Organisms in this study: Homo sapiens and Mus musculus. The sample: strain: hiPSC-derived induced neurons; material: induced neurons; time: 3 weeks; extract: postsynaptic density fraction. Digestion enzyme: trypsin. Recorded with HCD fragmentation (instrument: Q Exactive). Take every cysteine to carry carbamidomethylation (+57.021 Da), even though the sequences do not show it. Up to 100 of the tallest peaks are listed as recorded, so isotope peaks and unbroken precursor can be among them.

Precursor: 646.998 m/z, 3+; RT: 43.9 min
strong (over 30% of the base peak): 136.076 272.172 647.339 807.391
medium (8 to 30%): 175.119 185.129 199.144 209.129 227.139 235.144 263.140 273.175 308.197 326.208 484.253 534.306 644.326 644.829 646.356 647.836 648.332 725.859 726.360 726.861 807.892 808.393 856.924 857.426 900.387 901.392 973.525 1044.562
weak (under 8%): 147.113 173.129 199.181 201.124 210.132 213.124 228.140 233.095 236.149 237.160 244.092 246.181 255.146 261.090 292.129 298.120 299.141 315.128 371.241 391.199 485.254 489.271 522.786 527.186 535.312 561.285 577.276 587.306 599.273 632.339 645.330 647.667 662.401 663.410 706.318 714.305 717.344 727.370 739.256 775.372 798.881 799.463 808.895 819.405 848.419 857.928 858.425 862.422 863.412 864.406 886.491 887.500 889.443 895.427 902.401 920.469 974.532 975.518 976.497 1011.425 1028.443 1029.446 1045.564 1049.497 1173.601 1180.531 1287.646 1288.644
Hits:
1) [+26.0157]-ISVYYNEASSHKYVPR - 0.85
PTMs: an acetaldehyde adduct on the N-terminus | Calculated monoisotopic mass: 1937.9636 Da | Explained intensity: 69% | Bonds covered: 14 of 15 | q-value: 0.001 | Precursor neutral mass: 1937.972 Da
Assignments: 175.119 [y1], 272.172 [y2], 371.241 [y3], 534.306 [y4], 662.401 [y5], 799.463 [y6], 886.491 [y7], 973.525 [y8], 1044.562 [y9], 522.786 [y9²⁺], 1173.601 [y10], 587.306 [y10²⁺], 1287.646 [y11], 644.326 [y11²⁺], 725.859 [y12²⁺], 807.391 [y13²⁺], 856.924 [y14²⁺], 227.139 [b2], 326.208 [b3], 489.271 [b4], 895.427 [b7], 255.146 [y2-NH3], 717.344 [y12-NH3²⁺], 798.881 [y13-NH3²⁺], 848.419 [y14-NH3²⁺], 209.129 [b2-H2O], 308.197 [b3-H2O], 199.144 [a2], 235.144 [int(VY-CO)], 244.092 [int(NE)], 263.140 [int(VY)], 315.128 [int(NEA)], 136.076 [imm Y], 210.132 [b2-H2O iso1], 236.149 [int(VY-CO) iso1], 273.175 [y2 iso1], 535.312 [y4 iso1], 644.829 [y11²⁺ iso1], 645.330 [y11²⁺ iso2], 663.410 [y5 iso1], 726.360 [y12²⁺ iso1], 726.861 [y12²⁺ iso2], 807.892 [y13²⁺ iso1], 808.393 [y13²⁺ iso2], 808.895 [y13²⁺ iso3], 857.426 [y14²⁺ iso1], 857.928 [y14²⁺ iso2], 858.425 [y14²⁺ iso3], 887.500 [y7 iso1], 974.532 [y8 iso1], 1045.564 [y9 iso1], 1288.644 [y11 iso1]